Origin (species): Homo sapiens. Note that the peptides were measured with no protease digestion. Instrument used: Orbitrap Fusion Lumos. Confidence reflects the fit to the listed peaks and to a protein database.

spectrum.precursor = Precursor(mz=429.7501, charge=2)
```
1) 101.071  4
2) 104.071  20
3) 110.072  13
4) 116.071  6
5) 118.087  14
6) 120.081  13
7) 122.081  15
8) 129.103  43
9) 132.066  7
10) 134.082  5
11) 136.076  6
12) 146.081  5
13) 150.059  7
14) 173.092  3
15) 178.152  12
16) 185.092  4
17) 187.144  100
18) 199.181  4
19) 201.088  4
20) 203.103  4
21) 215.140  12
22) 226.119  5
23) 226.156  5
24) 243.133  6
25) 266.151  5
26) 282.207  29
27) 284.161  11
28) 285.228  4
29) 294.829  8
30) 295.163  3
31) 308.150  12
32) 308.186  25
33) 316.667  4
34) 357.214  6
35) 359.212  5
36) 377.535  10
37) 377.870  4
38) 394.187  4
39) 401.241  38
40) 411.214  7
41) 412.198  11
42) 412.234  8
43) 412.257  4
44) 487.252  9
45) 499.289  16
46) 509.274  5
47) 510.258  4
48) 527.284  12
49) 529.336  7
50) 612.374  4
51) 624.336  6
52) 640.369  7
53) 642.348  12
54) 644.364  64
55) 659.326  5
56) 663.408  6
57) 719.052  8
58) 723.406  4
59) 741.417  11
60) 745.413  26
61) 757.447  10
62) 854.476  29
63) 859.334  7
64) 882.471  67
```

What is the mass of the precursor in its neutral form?
857.486 Da, from (m/z − 1.00728) × 2.

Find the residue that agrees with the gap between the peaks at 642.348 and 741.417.
The distance between the peaks is 99.069, which fits the residue mass of valine (V), 99.068.

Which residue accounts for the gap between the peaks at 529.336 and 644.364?
The spacing comes out at 115.028. That corresponds to aspartate (D), residue mass 115.027.

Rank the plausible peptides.
TLDKPSVV
Assignment confidence: 0.99

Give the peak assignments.
y1 at 118.087; y4 at 401.241; y5 at 529.336; y6 at 644.364; y7 at 757.447; b2 at 215.140; b6 at 642.348; b7 at 741.417; b6-H2O at 624.336; b7-H2O at 723.406; a2 at 187.144; internal PSV-H2O at 266.151; internal PSV at 284.161; internal LDK at 357.214; internal KPSV at 412.257

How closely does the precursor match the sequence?
Calculation gives m/z 429.7502, hence an error of -0.2 ppm.

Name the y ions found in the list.
y1, y4, y5, y6 and y7.

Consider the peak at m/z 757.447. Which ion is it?
That peak, m/z 757.447, is y7: the last 7 residues (LDKPSVV), charge 1+.

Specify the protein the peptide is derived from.
Rho guanine nucleotide exchange factor 2 (ARHGEF2, Q92974), residues 514 to 521.